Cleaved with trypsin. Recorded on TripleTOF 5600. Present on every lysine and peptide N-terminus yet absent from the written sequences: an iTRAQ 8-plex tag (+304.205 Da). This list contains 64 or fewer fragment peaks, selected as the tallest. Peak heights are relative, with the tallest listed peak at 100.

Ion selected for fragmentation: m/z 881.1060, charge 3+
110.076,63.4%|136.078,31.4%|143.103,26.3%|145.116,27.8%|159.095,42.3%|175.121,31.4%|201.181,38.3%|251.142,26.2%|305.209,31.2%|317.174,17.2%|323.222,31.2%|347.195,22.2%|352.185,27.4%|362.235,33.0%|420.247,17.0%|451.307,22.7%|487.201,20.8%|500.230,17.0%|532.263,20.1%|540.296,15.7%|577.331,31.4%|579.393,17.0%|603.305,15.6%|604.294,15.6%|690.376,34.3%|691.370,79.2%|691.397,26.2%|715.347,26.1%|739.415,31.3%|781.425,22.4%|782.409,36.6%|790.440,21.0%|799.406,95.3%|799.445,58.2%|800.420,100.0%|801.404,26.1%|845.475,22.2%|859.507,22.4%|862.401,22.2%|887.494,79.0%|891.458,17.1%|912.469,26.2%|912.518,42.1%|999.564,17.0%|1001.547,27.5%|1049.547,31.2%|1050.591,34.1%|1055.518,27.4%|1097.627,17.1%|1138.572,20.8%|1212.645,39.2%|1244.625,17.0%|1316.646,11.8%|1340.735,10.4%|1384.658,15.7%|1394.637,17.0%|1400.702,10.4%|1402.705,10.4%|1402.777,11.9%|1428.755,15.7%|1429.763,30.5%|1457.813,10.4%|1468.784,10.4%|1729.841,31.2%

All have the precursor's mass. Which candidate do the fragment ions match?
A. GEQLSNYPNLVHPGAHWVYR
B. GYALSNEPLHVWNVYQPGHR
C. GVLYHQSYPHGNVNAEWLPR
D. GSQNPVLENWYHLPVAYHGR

D, i.e. GSQNPVLENWYHLPVAYHGR. The matched b and y ions number 2 for A, 2 for B, 2 for C and 13 for D.

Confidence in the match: 99%
Explained peaks:
136.078: immonium Y
159.095: immonium W
175.121: y1
362.235: b1
532.263: y4
577.331: b3
603.305: y5
691.370: b4
782.409: y7-NH3
799.406: y7
887.494: b6
912.518: y8
1049.547: y9
1212.645: y10
1429.763: b10
1729.841: b12